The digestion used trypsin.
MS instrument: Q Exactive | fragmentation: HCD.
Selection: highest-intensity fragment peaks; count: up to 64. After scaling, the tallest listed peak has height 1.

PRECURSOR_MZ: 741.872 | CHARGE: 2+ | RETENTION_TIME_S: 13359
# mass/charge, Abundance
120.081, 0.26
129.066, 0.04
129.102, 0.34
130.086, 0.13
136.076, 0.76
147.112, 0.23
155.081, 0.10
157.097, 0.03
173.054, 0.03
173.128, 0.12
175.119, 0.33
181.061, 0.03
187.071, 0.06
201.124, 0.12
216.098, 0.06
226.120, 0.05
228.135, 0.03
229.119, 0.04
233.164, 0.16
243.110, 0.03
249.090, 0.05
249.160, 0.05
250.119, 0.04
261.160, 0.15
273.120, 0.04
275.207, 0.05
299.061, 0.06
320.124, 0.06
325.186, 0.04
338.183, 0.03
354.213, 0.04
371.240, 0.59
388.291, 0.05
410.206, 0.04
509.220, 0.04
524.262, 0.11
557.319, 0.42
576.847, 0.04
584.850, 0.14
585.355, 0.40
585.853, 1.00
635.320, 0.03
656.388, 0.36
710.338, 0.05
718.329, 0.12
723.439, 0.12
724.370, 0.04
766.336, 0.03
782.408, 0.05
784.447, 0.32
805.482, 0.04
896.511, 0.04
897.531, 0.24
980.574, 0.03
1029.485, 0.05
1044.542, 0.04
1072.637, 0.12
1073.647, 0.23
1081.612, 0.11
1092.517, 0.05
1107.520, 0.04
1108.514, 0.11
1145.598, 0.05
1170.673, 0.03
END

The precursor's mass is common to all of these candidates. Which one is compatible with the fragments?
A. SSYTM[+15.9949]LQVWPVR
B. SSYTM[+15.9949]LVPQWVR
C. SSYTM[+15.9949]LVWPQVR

Result: A, SSYTM[+15.9949]LQVWPVR. Series b and y, matched ions: 6 for A, 4 for B and 4 for C.

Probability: 99%
Marked peaks: 136.076 Y immonium; 371.240 y3; 557.319 y4; 656.388 y5; 175.119 y1; 784.447 y6; 897.531 y7; 1081.612 y9-CH4SO; 320.124 b3-H2O; 354.213 y3-NH3